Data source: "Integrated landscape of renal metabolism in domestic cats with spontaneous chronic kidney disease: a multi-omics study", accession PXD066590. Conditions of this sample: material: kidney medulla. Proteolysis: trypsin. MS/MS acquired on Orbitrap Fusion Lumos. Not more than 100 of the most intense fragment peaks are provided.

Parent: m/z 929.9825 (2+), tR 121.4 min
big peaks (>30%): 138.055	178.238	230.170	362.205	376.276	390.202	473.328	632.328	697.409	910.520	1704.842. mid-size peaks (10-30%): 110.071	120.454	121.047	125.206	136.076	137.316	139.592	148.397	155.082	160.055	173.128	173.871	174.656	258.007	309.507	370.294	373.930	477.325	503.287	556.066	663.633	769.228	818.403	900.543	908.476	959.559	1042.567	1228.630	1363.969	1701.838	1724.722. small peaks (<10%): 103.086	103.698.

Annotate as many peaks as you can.
376.28 y1 +K(+229.16), 477.33 y2 +T, 697.41 y4 +GY, 910.52 y7 +GGV, 390.20 b1 +(+229.16)-C(+57.02), 503.29 b2 +I, 632.33 b3 +E, 818.40 b4 +W, 362.21 a1, 136.08 Imm-Y, 230.17 tag ion

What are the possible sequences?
{"(+229.16)-C(+57.02)IEWMGGVGYTK(+229.16)": "confident"}

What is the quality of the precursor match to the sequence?
Computed m/z 929.9834, giving -1.0 ppm error.

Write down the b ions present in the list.
b1, b2, b3 and b4.

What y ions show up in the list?
y1, y2, y4 and y7.